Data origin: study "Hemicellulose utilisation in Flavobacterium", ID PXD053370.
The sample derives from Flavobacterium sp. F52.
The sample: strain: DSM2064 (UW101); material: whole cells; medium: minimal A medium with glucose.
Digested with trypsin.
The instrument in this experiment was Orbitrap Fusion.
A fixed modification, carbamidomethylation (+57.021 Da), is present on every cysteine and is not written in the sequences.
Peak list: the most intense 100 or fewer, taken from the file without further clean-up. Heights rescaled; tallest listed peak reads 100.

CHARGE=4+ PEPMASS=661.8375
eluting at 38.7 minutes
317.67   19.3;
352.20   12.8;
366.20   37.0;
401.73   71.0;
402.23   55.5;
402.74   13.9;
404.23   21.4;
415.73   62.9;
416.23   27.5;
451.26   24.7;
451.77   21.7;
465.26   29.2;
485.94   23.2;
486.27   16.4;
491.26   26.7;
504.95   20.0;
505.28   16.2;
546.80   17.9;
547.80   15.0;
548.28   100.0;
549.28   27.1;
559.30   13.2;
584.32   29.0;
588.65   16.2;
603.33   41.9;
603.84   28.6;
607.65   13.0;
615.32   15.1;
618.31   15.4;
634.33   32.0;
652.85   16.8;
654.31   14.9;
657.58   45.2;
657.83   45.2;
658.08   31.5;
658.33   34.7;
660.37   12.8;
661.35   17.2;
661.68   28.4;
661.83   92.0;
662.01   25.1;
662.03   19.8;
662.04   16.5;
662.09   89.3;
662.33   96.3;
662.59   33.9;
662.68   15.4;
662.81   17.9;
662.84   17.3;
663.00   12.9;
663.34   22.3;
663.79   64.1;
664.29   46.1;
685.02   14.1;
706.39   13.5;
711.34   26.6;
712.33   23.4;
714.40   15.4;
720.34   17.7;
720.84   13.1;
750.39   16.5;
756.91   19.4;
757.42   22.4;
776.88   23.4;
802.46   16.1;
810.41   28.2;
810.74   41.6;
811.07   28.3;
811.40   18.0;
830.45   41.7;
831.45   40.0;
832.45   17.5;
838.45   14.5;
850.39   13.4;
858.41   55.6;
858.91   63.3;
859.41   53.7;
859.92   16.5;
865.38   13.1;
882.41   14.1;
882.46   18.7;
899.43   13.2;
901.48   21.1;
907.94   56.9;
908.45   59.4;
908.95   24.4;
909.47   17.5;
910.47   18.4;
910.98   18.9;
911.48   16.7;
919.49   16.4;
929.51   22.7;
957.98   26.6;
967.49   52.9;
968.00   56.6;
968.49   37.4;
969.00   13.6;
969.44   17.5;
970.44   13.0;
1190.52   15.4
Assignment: SKDRFPVVYLLHGYSGNYGSWAK - high
Modifications: none
Elemental formula: C124H178N32O33
Calculated monoisotopic mass: 2643.3234 Da
Assigned peaks:
| m/z | ion |
|---|---|
| 317.67 | b5 2+ |
| 366.20 | b6 2+ |
| 404.23 | y3 |
| 415.73 | b7 2+ |
| 416.23 | b7 2+ 13C |
| 465.26 | b8 2+ |
| 485.94 | b12 3+ |
| 486.27 | b12 3+ 13C |
| 491.26 | y4 |
| 504.95 | b13 3+ |
| 505.28 | b13 3+ 13C |
| 546.80 | b9 2+ |
| 548.28 | y5 |
| 549.28 | y5 13C |
| 559.30 | b14 3+ |
| 603.33 | b10 2+ |
| 603.84 | b10 2+ 13C |
| 634.33 | b5 |
| 657.58 | p-NH3 4+ |
| 657.83 | p-NH3 4+ 13C |
| 658.08 | p-NH3 4+ 13C2 |
| 658.33 | p-NH3 4+ 13C3 |
| 661.83 | p 4+ |
| 663.79 | y12 2+ |
| 664.29 | y12 2+ 13C |
| 711.34 | y6 |
| 720.34 | y13 2+ |
| 720.84 | y13 2+ 13C |
| 756.91 | b13 2+ |
| 757.42 | b13 2+ 13C |
| 776.88 | y14 2+ |
| 802.46 | a7 |
| 810.41 | y21 3+ |
| 810.74 | y21 3+ 13C |
| 811.07 | y21 3+ 13C2 |
| 811.40 | y21 3+ 13C3 |
| 830.45 | b7 |
| 831.45 | b7 13C |
| 832.45 | b7 13C2 |
| 838.45 | b14 2+ |
| 858.41 | y15 2+ |
| 858.91 | y15 2+ 13C |
| 859.41 | y15 2+ 13C2 |
| 859.92 | y15 2+ 13C3 |
| 865.38 | y8-NH3 |
| 882.41 | y8 |
| 899.43 | y16-NH3 2+ |
| 901.48 | b16-H2O 2+ |
| 907.94 | y16 2+ |
| 908.45 | y16 2+ 13C |
| 908.95 | y16 2+ 13C2 |
| 910.47 | b16 2+ |
| 910.98 | b16 2+ 13C |
| 911.48 | b16 2+ 13C2 |
| 929.51 | b8 |
| 967.49 | b17 2+ |
| 968.00 | b17 2+ 13C |
| 968.49 | b17 2+ 13C2 |
| 969.00 | b17 2+ 13C3 |
| 969.44 | y9 |
| 970.44 | y9 13C |